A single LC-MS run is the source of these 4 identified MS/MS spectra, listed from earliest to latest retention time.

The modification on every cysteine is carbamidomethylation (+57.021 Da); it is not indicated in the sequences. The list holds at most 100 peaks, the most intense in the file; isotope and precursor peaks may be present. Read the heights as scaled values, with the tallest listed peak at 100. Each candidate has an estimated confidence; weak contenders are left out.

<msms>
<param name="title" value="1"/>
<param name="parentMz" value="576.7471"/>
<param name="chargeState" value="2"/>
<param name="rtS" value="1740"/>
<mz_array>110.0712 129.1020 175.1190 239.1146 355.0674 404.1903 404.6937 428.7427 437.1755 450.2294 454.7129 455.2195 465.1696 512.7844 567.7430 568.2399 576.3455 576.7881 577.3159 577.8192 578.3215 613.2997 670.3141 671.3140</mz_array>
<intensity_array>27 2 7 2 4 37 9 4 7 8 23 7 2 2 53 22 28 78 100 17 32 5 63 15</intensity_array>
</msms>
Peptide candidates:
1. EDTHGYSTSR - almost certain
Precursor error: -4.1 ppm
Protein: Aminotransferase (alaC, Q88PN2)
Taxon: Pseudomonas putida
Interpreted peaks: imm. H (110.0712), y1 (175.1190), int TH (239.1146), y7^2 (404.1903), y7^2 M+1 (404.6937), b8-18^2 (437.1755), y4 (450.2294), y8^2 (454.7129), b4-18 (465.1696), precursor-18^2 (567.7430), precursor-18^2 M+1 (568.2399), y5 (613.2997), y6 (670.3141), y6 M+1 (671.3140)

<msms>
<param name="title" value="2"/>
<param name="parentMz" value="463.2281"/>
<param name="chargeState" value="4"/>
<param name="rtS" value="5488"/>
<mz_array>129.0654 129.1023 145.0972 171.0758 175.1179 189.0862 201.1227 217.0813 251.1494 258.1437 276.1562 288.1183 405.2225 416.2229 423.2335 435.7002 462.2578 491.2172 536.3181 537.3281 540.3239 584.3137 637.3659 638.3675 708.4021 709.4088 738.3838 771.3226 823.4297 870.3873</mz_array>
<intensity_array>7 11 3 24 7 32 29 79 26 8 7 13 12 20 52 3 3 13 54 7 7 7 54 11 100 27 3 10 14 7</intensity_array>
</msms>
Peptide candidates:
1. LHTAISDLEVENHDEK - highly likely
Precursor error: -1.1 ppm
Protein: Valine--tRNA ligase (valS, Q88P76)
Taxon: Pseudomonas putida
Interpreted peaks: y1-18 (129.1023), b2 (251.1494), y2-18 (258.1437), y2 (276.1562), b4-18 (405.2225), b4 (423.2335), y7^2 (435.7002), y8-18^2 (491.2172), b5 (536.3181), b7 (738.3838), y6 (771.3226), y7 (870.3873)

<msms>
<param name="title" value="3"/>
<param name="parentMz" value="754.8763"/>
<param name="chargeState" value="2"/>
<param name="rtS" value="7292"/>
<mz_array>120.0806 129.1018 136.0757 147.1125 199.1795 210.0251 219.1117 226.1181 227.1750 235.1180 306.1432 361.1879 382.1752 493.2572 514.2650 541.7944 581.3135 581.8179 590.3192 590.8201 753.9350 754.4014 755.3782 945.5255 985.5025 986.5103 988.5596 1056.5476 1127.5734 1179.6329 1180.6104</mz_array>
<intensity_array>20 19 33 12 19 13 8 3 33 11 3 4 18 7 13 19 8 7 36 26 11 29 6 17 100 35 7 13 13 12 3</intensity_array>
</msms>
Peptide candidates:
1. FAYAAPAENLTQGR - highly likely
Precursor error: -2.6 ppm
Protein: YhdP central domain-containing protein (PP_0938, Q88PB2)
Taxon: Pseudomonas putida
Interpreted peaks: imm. F (120.0806), imm. Y (136.0757), b2 (219.1117), int AYA (306.1432), b3 (382.1752), y9^2 (493.2572), y9 (985.5025), y9 M+1 (986.5103), y10 (1056.5476), y11 (1127.5734)

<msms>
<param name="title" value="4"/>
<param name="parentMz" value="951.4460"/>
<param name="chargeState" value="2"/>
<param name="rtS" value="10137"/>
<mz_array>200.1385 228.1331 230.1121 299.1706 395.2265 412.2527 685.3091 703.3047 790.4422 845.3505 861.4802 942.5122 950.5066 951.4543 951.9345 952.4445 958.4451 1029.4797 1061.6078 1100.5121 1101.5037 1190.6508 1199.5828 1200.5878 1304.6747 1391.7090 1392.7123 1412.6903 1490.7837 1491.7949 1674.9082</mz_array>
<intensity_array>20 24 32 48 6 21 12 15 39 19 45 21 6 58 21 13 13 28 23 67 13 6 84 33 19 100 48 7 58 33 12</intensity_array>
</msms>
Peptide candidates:
1. SAAMENVVAALCGASGEKH - highly likely
Precursor error: +0.2 ppm
Protein: UDP-N-acetylmuramoyl-tripeptide--D-alanyl-D-alanine ligase (murF, Q88N80)
Taxon: Pseudomonas putida
Interpreted peaks: b3 (230.1121), b7 (703.3047), y8 (845.3505), y9 (958.4451), y10 (1029.4797), y11 (1100.5121), y12 (1199.5828), y12 M+1 (1200.5878), y14 (1412.6903)

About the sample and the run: Derived from Pseudomonas putida KT2440. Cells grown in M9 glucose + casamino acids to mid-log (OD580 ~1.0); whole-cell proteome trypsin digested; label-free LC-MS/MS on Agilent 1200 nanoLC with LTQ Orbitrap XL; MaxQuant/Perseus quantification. The sample: strain: PaW85 (KT2440 isogenic); material: whole cells; genotype: rluA deletion; medium: M9 glucose + casamino acids; time: mid-log phase. Proteins were subjected to digestion with trypsin. For these measurements the instrument was LTQ Orbitrap XL.